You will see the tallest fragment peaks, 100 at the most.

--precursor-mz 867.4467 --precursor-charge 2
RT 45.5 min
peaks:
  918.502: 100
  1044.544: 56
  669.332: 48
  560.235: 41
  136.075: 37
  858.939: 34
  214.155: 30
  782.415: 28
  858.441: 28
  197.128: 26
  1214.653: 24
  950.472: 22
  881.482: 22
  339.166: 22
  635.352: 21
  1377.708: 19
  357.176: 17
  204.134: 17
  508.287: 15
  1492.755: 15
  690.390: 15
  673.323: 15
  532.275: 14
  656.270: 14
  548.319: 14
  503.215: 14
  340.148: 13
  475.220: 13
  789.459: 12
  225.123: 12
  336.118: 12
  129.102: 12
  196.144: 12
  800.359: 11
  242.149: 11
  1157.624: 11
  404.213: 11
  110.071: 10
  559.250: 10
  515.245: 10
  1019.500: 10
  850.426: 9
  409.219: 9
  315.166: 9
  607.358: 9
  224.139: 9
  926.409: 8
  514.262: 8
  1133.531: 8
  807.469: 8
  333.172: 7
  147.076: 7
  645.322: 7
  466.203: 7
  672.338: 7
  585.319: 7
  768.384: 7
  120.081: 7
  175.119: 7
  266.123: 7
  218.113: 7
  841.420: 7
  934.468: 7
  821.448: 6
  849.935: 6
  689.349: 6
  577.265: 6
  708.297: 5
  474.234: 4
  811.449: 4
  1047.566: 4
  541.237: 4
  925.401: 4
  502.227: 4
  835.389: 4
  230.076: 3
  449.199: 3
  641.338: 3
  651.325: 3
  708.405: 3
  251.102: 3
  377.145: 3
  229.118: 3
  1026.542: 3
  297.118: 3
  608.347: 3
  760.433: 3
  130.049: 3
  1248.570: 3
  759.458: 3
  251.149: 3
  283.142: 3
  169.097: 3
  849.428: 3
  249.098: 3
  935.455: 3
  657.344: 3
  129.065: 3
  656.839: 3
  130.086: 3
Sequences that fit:
1) QLDYGIYVIHQAEGK	almost certain, 99%
Elemental formula: C79H120N20O24 | Calculated monoisotopic mass: 1732.8784 Da | Mass error: +0.2 ppm | Matched intensity: 59% | Backbone bonds with an ion: 12 of 14 | Protein match: Beta-1,4-galactosyltransferase 4 (B4GALT4, O60513) | Position in protein: 152-166 | Residues whose order the peaks leave open: Q1-L2, G14-K15
Identified fragments: 204.134 -> y_2, 333.172 -> y_3, 404.213 -> y_4, 532.275 -> y_5, 669.332 -> y_6, 782.415 -> y_7, 881.482 -> y_8, 1044.544 -> y_9, 1157.624 -> y_10, 1214.653 -> y_11, 1377.708 -> y_12, 689.349 -> y_12(2+), 1492.755 -> y_13, 242.149 -> b_2, 357.176 -> b_3, 577.265 -> b_5, 129.102 -> y_1-H2O, 130.086 -> y_1-NH3, 315.166 -> y_3-H2O, 514.262 -> y_5-H2O, 515.245 -> y_5-NH3, 651.325 -> y_6-H2O, 1026.542 -> y_9-H2O, 224.139 -> b_2-H2O, 225.123 -> b_2-NH3, 339.166 -> b_3-H2O, 340.148 -> b_3-NH3, 502.227 -> b_4-H2O, 503.215 -> b_4-NH3, 559.250 -> b_5-H2O, 560.235 -> b_5-NH3, 672.338 -> b_6-H2O, 673.323 -> b_6-NH3, 835.389 -> b_7-H2O, 934.468 -> b_8-H2O, 935.455 -> b_8-NH3, 656.839 -> b_11-H2O(2+), 214.155 -> a_2, 858.441 -> prec-H2O(2+), 858.939 -> prec-NH3(2+), 229.118 -> internal-LD, 251.149 -> internal-IH, 266.123 -> internal-HQ, 336.118 -> internal-DYG, 449.199 -> internal-LDYG, 466.203 -> internal-HQAE, 110.071 -> imm. H, 136.075 -> imm. Y, 657.344 -> b_11-H2O(2+) isotope

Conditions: Origin (species): Homo sapiens. The fragmentation method was HCD.